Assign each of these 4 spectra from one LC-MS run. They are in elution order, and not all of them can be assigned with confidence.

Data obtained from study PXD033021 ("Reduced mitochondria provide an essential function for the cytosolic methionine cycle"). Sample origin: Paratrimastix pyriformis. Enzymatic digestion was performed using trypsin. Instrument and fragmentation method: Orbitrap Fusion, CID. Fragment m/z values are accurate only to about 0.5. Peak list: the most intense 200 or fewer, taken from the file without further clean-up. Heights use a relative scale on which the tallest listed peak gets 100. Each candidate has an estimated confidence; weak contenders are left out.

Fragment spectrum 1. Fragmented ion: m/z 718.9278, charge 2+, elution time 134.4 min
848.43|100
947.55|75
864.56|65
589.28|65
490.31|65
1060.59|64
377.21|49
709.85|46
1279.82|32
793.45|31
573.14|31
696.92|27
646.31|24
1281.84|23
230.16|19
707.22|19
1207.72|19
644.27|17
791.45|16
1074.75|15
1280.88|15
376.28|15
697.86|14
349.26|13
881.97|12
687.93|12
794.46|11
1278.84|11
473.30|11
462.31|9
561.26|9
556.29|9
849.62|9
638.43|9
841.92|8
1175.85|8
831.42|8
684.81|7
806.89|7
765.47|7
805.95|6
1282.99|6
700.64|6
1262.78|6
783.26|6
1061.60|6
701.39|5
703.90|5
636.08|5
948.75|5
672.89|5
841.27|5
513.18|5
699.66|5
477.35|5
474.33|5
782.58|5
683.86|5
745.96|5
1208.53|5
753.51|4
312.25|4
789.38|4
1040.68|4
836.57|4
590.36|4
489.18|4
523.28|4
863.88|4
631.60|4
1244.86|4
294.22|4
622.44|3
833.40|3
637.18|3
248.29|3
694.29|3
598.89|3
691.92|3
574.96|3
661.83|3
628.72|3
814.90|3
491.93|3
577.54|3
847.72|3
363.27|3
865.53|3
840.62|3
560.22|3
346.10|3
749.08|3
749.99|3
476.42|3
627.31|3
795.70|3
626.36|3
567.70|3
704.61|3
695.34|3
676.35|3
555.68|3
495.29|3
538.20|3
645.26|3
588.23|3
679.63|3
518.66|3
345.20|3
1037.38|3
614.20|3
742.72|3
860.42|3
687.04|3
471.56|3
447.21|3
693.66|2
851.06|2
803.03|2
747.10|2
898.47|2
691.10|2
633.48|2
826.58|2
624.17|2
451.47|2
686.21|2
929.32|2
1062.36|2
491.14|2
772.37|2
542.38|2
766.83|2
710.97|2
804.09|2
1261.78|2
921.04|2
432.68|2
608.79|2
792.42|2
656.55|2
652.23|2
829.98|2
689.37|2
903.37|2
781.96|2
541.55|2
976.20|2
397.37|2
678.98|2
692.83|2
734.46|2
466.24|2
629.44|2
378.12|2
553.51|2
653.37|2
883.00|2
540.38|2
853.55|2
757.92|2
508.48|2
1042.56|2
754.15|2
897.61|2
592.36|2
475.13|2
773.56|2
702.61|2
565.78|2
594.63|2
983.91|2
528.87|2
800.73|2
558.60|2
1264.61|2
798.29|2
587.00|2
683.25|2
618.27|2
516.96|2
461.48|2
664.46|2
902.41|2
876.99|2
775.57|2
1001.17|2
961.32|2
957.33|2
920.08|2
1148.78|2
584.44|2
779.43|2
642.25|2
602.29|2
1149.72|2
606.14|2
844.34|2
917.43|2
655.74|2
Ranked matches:
1. [TMT6plex]-FLVGFAPLTSR (prob. 0.99)
PTMs: a TMT 6/10/11-plex tag on the N-terminus
Molecular formula: C66[13C]4H110N15[15N]O16
Precursor error: +1.4 ppm
Explained intensity: 54%
Measured neutral mass: 1435.841 Da
Peptide ends: one end was not made by the enzyme
Fragment assignments: 573.14 (y5) | 644.27 (y6) | 791.45 (y7) | 848.43 (y8) | 947.55 (y9) | 1060.59 (y10) | 377.21 (b1) | 490.31 (b2) | 589.28 (b3) | 646.31 (b4) | 793.45 (b5) | 864.56 (b6) | 1074.75 (b8) | 1262.78 (b10) | 345.20 (y3-18) | 346.10 (y3-17) | 556.29 (y5-17) | 626.36 (y6-18) | 627.31 (y6-17) | 831.42 (y8-17) | 473.30 (b2-17) | 349.26 (a1) | 462.31 (a2) | 561.26 (a3) | 709.85 (precursor-18^2+) | 378.12 (b1 isotope) | 491.14 (b2 isotope) | 590.36 (b3 isotope) | 645.26 (y6 isotope) | 792.42 (y7 isotope) | 794.46 (b5 isotope) | 849.62 (y8 isotope) | 865.53 (b6 isotope) | 1061.60 (y10 isotope)

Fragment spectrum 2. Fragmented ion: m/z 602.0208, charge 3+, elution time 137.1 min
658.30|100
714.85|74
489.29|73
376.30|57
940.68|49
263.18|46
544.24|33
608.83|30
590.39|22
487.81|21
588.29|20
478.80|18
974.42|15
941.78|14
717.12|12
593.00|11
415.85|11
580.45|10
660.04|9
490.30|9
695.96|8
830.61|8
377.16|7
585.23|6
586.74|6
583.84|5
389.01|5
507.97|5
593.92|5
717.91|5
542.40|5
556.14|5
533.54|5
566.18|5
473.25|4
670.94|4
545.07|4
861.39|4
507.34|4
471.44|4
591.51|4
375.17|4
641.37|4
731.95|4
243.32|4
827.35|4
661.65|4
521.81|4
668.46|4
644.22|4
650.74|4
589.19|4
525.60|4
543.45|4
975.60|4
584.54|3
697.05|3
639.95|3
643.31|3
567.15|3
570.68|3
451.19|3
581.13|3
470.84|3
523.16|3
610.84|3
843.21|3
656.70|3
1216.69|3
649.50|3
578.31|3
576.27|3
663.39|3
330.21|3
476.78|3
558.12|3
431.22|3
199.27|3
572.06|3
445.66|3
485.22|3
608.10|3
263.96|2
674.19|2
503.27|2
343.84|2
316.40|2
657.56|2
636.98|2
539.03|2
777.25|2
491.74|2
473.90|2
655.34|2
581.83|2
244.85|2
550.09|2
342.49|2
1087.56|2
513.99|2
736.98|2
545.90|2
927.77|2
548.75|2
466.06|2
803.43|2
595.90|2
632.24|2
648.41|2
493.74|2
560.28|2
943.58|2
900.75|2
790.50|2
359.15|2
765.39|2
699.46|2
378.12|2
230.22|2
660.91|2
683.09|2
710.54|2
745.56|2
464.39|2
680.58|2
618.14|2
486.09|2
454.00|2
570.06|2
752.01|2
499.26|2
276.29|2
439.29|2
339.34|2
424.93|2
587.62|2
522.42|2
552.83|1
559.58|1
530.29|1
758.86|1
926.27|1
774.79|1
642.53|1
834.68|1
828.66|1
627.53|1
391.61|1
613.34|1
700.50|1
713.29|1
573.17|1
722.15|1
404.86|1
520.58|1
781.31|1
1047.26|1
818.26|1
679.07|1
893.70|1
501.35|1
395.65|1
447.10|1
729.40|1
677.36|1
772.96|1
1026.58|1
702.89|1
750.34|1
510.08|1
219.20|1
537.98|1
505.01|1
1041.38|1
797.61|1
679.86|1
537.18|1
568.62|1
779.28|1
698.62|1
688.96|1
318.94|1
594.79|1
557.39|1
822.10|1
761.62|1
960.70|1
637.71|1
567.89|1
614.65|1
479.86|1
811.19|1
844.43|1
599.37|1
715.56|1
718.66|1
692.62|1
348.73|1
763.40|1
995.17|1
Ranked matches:
1. [TMT6plex]-NN[Deamidated]VTDSIIEVIK[TMT6plex] (prob. 0.60)
2. [TMT6plex]-N[Deamidated]NVTDSIIEVIK[TMT6plex] (prob. 0.40)
Measured neutral mass: 1803.041 Da
Fragment assignments under the best match: 376.30 (y1) | 489.29 (y2) | 588.29 (y3) | 717.12 (y4) | 830.61 (y5) | 415.85 (y5^2+) | 861.39 (b6) | 974.42 (b7) | 487.81 (b7^2+) | 1087.56 (b8) | 544.24 (b8^2+) | 1216.69 (b9) | 608.83 (b9^2+) | 658.30 (b10^2+) | 714.85 (b11^2+) | 478.80 (b7-18^2+) | 377.16 (y1 isotope) | 490.30 (y2 isotope) | 589.19 (y3 isotope) | 975.60 (b7 isotope)

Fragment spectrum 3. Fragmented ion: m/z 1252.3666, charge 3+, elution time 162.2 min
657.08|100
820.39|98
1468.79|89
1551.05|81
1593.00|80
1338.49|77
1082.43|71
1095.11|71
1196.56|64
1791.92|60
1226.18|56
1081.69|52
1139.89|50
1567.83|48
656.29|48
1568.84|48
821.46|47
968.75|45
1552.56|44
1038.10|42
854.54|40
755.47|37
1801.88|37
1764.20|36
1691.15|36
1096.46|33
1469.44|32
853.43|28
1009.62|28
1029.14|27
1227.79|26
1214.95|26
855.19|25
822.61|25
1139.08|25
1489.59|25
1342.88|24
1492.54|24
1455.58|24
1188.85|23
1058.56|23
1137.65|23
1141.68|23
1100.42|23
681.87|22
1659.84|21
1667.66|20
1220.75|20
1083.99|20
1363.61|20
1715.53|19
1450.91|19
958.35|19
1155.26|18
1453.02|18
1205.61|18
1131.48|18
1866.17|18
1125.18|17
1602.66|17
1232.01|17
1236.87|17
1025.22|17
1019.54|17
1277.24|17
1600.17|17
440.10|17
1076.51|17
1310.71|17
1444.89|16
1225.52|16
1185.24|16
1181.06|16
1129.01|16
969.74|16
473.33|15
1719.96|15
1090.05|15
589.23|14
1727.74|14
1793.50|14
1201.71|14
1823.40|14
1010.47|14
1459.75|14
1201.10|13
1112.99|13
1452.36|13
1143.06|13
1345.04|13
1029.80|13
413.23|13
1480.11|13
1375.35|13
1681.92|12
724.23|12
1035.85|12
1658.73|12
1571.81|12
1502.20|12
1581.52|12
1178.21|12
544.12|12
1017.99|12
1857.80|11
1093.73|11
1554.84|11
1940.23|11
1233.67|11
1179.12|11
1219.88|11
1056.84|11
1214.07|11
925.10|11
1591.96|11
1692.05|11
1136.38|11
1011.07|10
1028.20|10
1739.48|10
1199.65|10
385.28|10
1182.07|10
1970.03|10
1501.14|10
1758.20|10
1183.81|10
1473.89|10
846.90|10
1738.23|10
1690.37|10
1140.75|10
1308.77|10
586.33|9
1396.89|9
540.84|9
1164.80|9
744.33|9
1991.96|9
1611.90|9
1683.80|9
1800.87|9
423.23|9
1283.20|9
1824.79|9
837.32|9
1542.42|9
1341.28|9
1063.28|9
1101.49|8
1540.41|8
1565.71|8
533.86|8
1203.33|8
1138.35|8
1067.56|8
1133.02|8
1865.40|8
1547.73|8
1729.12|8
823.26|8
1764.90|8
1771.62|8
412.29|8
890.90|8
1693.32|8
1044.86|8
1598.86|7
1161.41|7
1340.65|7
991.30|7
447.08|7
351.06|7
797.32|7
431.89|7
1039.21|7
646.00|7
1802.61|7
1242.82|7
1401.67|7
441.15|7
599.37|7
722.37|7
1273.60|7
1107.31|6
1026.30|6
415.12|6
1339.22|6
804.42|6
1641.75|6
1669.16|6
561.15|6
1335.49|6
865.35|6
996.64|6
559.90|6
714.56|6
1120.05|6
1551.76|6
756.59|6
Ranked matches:
1. [TMT6plex]-PITDVVNIGIGGSDLGPVMVTEALK[TMT6plex]PYSGQIR (prob. 0.99)
PTMs: a TMT 6/10/11-plex tag on the N-terminus and a TMT 6/10/11-plex tag on K25
Molecular formula: C162[13C]8H282N40[15N]2O50S
Precursor error: +0.9 ppm
Explained intensity: 25%
Measured neutral mass: 3754.078 Da
Fragment assignments: 473.33 (y4) | 820.39 (y7) | 646.00 (y9^2+) | 1591.96 (y12) | 1691.15 (y13) | 1009.62 (y16^2+) | 1038.10 (y17^2+) | 1095.11 (y18^2+) | 1501.14 (y27^2+) | 1658.73 (y30^2+) | 656.29 (b4) | 755.47 (b5) | 854.54 (b6) | 968.75 (b7) | 1081.69 (b8) | 1308.77 (b11) | 1567.83 (b14) | 1082.43 (b20^2+) | 1468.79 (b25^2+) | 1473.89 (y11-17) | 412.29 (a2) | 756.59 (b5 isotope) | 821.46 (y7 isotope) | 969.74 (b7 isotope) | 1568.84 (b14 isotope) | 1692.05 (y13 isotope)

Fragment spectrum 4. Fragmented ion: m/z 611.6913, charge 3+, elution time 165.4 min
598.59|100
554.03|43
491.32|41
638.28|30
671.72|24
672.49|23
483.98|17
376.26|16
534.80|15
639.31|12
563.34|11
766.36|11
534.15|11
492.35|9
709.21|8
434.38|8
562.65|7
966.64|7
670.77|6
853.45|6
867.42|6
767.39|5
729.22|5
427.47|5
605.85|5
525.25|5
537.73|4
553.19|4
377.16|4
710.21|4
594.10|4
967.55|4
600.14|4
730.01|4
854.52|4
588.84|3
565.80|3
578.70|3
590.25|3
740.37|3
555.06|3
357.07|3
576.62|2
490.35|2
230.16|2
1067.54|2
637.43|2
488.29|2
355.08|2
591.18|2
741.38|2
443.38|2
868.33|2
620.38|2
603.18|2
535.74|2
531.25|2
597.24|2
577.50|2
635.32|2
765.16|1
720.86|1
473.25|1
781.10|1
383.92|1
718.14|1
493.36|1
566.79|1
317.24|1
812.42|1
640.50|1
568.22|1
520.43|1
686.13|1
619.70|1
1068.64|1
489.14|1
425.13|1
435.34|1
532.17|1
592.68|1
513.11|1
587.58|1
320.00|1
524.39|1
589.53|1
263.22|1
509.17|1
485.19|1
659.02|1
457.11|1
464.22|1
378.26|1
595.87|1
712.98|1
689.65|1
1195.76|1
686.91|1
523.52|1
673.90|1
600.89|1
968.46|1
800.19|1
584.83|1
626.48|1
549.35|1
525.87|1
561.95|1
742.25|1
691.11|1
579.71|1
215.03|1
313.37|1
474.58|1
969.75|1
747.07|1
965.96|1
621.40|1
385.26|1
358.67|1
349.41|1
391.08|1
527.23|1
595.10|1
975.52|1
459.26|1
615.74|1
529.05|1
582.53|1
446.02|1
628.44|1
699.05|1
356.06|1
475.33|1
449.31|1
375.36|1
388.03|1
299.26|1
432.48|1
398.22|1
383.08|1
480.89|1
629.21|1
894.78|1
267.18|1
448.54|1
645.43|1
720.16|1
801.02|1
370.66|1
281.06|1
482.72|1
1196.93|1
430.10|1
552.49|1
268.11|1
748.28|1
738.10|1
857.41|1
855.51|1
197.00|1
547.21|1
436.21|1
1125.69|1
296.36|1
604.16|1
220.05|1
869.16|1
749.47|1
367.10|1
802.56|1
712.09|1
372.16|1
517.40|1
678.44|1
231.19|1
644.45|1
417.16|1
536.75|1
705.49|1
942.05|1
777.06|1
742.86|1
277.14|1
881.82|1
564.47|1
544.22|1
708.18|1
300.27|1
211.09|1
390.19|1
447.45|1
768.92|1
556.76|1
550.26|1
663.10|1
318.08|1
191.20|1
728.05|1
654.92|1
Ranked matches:
1. [TMT6plex]-SFLYLITGAFDK[TMT6plex] (prob. 0.99)
PTMs: a TMT 6/10/11-plex tag on the N-terminus and a TMT 6/10/11-plex tag on K12
Molecular formula: C83[13C]8H139N15[15N]2O22
Precursor error: +1.7 ppm
Explained intensity: 63%
Measured neutral mass: 1832.052 Da
Peptide ends: one end was not made by the enzyme
Fragment assignments: 376.26 (y1) | 491.32 (y2) | 638.28 (y3) | 709.21 (y4) | 766.36 (y5) | 867.42 (y6) | 434.38 (y6^2+) | 740.37 (b4) | 853.45 (b5) | 966.64 (b6) | 483.98 (b6^2+) | 1067.54 (b7) | 534.80 (b7^2+) | 598.59 (b9^2+) | 671.72 (b10^2+) | 525.25 (b7-18^2+) | 554.03 (b8-18^2+) | 377.16 (y1 isotope) | 492.35 (y2 isotope) | 639.31 (y3 isotope) | 710.21 (y4 isotope) | 767.39 (y5 isotope) | 854.52 (b5 isotope) | 868.33 (y6 isotope) | 967.55 (b6 isotope) | 1068.64 (b7 isotope)